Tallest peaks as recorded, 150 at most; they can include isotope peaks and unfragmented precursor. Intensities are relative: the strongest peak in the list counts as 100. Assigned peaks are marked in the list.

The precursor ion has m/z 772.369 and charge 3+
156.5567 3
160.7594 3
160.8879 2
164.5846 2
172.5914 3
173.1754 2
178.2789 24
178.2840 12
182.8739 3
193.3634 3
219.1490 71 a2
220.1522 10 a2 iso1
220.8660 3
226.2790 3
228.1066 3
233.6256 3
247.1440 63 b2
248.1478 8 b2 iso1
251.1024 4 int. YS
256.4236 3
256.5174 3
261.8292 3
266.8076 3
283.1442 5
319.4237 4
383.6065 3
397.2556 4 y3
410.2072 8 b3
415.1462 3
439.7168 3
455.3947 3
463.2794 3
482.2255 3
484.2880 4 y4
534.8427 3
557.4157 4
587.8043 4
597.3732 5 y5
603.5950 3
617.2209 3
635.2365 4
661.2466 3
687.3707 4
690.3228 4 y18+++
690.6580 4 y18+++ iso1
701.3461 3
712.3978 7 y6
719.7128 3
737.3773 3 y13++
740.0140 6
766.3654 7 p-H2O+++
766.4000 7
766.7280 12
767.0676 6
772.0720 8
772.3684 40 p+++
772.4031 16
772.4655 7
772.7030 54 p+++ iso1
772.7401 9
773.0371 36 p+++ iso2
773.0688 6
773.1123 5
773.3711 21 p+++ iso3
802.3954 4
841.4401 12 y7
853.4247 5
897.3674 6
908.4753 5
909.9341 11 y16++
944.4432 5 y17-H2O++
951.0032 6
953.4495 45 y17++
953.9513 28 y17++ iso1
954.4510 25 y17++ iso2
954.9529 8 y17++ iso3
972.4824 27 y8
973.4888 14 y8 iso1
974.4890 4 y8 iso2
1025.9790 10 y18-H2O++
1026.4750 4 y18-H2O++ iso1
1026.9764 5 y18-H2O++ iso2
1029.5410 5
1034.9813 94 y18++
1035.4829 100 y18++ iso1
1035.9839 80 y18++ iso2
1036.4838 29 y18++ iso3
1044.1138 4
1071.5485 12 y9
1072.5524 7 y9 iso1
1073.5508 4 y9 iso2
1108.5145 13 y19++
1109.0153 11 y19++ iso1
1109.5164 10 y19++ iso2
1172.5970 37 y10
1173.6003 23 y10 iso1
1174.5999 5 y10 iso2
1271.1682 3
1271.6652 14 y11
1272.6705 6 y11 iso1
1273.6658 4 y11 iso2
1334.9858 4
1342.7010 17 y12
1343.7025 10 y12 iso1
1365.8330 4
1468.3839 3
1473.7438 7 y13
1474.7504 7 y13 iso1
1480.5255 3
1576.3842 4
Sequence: VFYSDTEMAVTVMEDLSHLK
Assignment confidence: secure
Chemical formula: C102H159N23O34S2; Theoretical neutral mass: 2314.0861 Da; Explained intensity: 79%; Bond coverage: 15 of 19; Organism: Bacillus subtilis

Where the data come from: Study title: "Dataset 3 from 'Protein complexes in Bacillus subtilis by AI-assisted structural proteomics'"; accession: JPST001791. Sample origin: Bacillus subtilis subsp. subtilis str. 168. In-cell crosslinking mass spectrometry with the cleavable crosslinker DSSO was used to map protein-protein interactions in Bacillus subtilis. For this dataset the soluble proteome of crosslinked cells was separated by protein size exclusion chromatography into pools, each digested, with crosslinked peptides enriched and fractionated by cation exchange and peptide size exclusion chromatography before LC-MS; results were used to validate AlphaFold-Multimer models. Sample details: strain: 168; material: cells, soluble proteome; treatment: in-cell crosslinking with DSSO; extract: crosslinked peptides enriched by cation exchange and size exclusion chromatography. Protease used: trypsin. The instrument used was Orbitrap Fusion Lumos.